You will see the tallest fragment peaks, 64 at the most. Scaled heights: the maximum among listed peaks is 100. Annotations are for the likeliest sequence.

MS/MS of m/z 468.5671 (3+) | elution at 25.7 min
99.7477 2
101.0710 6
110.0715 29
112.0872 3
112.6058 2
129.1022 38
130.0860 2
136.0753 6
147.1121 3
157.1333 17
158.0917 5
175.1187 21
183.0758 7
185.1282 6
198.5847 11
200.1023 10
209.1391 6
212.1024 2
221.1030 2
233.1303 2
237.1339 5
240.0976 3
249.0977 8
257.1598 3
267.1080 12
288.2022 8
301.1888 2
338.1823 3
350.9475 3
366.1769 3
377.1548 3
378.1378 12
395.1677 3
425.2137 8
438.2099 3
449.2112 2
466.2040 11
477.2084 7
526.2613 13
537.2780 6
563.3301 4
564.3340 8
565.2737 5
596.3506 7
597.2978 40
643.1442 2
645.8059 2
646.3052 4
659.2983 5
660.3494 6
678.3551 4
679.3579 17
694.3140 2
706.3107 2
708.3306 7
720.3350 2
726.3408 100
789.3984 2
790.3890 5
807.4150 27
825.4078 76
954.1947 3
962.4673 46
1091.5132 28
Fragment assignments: 101.0710: immonium Q, 110.0715: immonium H, 112.0872: immonium R-NH3, 136.0753: immonium Y, 157.1333: a(2), 158.0917: y(1)-NH3, 175.1187: y(1), 185.1282: b(2), 200.1023: internal-AQ, 209.1391: internal-HV-CO, 237.1339: internal-HV, 249.0977: internal-EH-H2O, 267.1080: internal-EH, 338.1823: y(2), 366.1769: internal-EHV, 377.1548: internal-QEH-H2O, 395.1677: internal-QEH, 425.2137: y(3), 466.2040: internal-AQEH, 526.2613: y(4), 597.2978: y(5), 645.8059: y(11)++, 660.3494: b(6)-H2O, 678.3551: b(6), 708.3306: y(6)-H2O, 726.3408: y(6), 825.4078: y(7), 962.4673: y(8), 1091.5132: y(9)
Best candidate: IAQEHVEATSYR
Chance of being right: 0.99
Modified residues: none | Calculated mass: 1402.6841 Da | Mass error: -3.3 ppm | Share of listed intensity explained: 69% | Bond coverage: 11 of 11 | Protein's organism: Schistosoma mansoni

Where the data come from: Sample species: Schistosoma mansoni. Sample conditions: material: esophageal fragment of adult worm; time: adult, 45 days after mouse infection. Protease: trypsin. These spectra were measured on Q Exactive HF.